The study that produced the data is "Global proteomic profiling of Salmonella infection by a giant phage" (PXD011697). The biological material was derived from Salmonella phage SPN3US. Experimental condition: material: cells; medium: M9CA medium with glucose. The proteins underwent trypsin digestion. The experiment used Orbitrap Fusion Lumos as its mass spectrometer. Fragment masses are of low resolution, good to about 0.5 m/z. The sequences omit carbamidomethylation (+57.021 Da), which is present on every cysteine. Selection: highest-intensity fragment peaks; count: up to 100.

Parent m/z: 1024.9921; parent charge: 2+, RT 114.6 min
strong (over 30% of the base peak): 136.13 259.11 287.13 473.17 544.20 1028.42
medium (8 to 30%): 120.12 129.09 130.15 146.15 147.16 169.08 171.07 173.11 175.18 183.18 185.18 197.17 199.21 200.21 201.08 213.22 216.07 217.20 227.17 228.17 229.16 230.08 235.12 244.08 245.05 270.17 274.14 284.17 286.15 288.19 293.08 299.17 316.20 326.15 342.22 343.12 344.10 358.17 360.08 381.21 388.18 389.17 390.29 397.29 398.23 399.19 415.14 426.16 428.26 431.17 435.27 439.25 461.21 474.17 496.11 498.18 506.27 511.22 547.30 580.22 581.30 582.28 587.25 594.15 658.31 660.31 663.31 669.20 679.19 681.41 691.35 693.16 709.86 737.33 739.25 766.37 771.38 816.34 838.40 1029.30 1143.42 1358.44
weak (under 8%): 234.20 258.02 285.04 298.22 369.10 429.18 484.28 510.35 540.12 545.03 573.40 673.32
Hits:
  (+26.02)-LFADAFSQDPDFYAFIR | high, 90%
Modifications: an acetaldehyde adduct on the N-terminus
Calculated monoisotopic mass: 2047.9680 Da
Mass error: +0.8 ppm
Share of listed intensity explained: 46%
Cleavages seen: 13 of 16
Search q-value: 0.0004
Observed mass: 2047.970 Da
Order not shown by the fragments: L1-F2, S7-Q8, P10-D11
Fragment annotation:
120.12,imm(F)
136.13,imm(Y)
175.18,y1
259.11,a2
270.17,y2-H2O
287.13,b2
288.19,y2
358.17,b3
435.27,y3
473.17,b4
474.17,b4 isotope
506.27,y4
544.20,b5
545.03,b5 isotope
663.31,a6
669.20,y5
673.32,b6-H2O
691.35,b6
816.34,y6
1028.42,y8
1029.30,y8 isotope
1143.42,y9
1358.44,y11